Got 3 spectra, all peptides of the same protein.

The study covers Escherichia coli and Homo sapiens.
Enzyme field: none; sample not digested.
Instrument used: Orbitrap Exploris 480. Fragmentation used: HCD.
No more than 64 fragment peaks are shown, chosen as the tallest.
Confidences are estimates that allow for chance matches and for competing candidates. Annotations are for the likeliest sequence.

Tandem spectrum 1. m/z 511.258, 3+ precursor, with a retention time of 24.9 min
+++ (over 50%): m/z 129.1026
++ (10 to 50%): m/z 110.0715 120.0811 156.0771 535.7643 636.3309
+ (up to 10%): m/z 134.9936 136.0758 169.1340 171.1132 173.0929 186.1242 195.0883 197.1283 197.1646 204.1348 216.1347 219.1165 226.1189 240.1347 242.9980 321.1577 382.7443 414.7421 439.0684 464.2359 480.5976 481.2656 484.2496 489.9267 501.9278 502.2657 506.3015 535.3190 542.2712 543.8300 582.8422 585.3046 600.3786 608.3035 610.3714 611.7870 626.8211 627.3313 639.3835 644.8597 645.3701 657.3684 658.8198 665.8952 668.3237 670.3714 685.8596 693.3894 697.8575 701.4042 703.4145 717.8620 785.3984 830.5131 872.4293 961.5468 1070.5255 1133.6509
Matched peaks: 120.08 F immonium, 136.08 Y immonium, 216.13 b2, 489.93 p-CH4SO³⁺, 535.76 y9²⁺, 542.27 y4, 585.30 y10²⁺, 626.82 y11-CH4SO²⁺, 658.82 y11²⁺, 670.37 y5, 785.40 y6, 872.43 y7, 1070.53 y9
Shortlist:
#1 SKM[+15.9949]VPTSDKGRFY (confidence 99%)

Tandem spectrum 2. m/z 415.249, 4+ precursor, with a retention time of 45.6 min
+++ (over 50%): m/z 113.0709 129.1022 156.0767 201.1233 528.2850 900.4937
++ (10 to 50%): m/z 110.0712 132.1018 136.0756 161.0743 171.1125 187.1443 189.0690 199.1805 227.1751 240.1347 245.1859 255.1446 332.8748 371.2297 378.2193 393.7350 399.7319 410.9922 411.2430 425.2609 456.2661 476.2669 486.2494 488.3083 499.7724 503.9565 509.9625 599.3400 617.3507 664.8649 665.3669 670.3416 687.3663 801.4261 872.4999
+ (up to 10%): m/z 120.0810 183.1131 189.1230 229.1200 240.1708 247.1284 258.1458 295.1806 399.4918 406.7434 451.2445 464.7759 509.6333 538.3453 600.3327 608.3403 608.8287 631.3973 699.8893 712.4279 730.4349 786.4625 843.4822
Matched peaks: 129.10 b2²⁺, 132.10 y1, 229.12 y2-H2O, 240.17 b2-NH3, 247.13 y2, 258.15 b4²⁺, 371.23 IEK internal, 410.99 p-NH3⁴⁺, 411.24 p-NH3⁴⁺+i, 456.27 b8-NH3²⁺, 464.78 b8²⁺, 488.31 y4, 509.63 b13³⁺, 599.34 y5-H2O, 617.35 y5, 670.34 b6-NH3, 687.37 b6, 712.43 y6-H2O, 730.43 y6
Shortlist:
#1 KKEETAKLIEKLDI (confidence 99%)

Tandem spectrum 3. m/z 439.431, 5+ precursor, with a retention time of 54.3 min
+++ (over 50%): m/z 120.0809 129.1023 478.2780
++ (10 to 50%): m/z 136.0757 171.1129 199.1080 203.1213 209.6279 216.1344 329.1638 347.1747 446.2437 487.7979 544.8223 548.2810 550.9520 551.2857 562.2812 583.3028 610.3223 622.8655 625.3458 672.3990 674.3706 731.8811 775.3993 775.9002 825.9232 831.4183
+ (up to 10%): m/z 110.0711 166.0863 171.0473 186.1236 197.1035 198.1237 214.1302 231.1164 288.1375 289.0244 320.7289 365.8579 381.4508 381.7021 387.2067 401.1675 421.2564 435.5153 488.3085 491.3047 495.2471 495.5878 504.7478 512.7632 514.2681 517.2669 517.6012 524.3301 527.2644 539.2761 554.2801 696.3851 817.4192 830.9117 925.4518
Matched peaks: 120.08 F immonium, 136.08 Y immonium, 166.09 y1, 186.12 KG internal, 198.12 b2-H2O, 199.11 b2-NH3, 203.12 MV-CO internal, 214.13 GR internal, 216.13 b2, 231.12 MV internal, 329.16 b3-H2O, 347.17 b3, 401.17 PTSD internal, 421.26 y3, 446.24 b4, 478.28 y4, 495.25 y8-NH3²⁺, 517.27 y13³⁺, 517.60 y13³⁺+i, 550.95 y14³⁺, 551.29 y14³⁺+i, 583.30 y15³⁺, 610.32 y10²⁺, 625.35 y5, 674.37 y11²⁺, 696.39 y6, 731.88 y12²⁺, 775.40 y13²⁺, 775.90 b14-H2O²⁺, 825.92 y14²⁺
Shortlist:
#1 SKMVPTSDKGRFYAFGRVF (confidence 99%)

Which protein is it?
Elongation factor 2 (EEF2, P13639, Homo sapiens).

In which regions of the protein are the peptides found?
KKEETAKLIEKLDI (308-321), SKMVPTSDKGRFY (399-411), SKMVPTSDKGRFYAFGRVF (399-417).

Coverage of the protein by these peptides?
Coverage = 33/858 residues = 4%.